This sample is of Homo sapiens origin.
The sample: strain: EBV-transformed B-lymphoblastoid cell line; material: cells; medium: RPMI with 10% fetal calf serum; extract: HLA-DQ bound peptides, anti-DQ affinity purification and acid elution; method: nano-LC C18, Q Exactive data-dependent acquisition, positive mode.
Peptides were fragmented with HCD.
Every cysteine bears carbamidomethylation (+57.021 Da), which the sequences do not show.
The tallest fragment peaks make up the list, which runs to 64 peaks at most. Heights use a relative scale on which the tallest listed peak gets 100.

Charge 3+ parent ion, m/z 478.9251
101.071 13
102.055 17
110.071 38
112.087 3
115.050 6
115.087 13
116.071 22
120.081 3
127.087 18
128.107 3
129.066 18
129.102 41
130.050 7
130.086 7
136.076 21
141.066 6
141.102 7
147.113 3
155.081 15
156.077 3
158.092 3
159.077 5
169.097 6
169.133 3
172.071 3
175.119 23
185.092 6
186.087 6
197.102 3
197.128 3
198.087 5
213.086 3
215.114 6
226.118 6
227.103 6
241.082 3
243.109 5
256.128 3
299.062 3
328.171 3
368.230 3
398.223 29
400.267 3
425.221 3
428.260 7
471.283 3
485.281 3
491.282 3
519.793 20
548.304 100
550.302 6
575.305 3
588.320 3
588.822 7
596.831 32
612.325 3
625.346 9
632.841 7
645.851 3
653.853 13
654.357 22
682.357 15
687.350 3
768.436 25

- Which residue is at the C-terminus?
  Arginine, written R.

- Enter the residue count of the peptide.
  17 residues in total.

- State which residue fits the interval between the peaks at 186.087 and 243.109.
  The gap equals 57.022 and corresponds to glycine (G), which has a residue mass of 57.021.

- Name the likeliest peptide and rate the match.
  AGGGPGGGRPGAGTPLR [0.99]

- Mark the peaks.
  548.304 y12^2+ | 596.831 y13^2+ | 768.436 y8 | 175.119 y1 | 654.357 y7-17 | 519.793 y11^2+ | 129.066 b2 | 127.087 int(GP-28) | 155.081 int(GP) | 682.357 y16^2+ | 101.071 a2 | 653.853 y15^2+ | 625.346 y14^2+ | 186.087 b3 | 215.114 a4 | 115.050 int(GG) | 226.118 int(PGA) | 141.066 int(GT-18) | 243.109 b4 | 159.077 int(GT) | 172.071 int(GGG) | 368.230 y3-17 | 491.282 y10^2+ | 588.320 y13-17^2+ | 328.171 int(GGGR) | 158.092 a3 | 112.087 imm R-17 | 256.128 int(GTP)